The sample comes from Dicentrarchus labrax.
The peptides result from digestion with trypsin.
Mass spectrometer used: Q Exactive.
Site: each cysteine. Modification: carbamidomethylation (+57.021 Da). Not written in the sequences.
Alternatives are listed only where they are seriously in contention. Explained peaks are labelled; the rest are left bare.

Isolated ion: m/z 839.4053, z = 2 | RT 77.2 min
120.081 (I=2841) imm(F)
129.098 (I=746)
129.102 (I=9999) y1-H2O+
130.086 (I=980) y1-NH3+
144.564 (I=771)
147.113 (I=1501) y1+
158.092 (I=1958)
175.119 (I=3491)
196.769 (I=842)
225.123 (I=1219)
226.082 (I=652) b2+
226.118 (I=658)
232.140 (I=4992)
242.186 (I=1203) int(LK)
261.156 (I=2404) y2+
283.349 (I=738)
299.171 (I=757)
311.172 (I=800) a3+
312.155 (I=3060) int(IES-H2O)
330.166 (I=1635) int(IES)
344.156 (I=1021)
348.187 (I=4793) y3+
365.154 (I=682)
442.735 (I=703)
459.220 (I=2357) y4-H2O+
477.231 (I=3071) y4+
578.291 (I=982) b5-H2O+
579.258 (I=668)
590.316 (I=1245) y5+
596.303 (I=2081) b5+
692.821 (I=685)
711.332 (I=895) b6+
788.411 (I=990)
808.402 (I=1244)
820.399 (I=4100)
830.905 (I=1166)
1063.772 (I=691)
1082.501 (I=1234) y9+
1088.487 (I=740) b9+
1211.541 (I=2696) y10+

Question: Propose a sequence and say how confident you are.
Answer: [-17.0265]-QNLKEDETFIESNK - very strong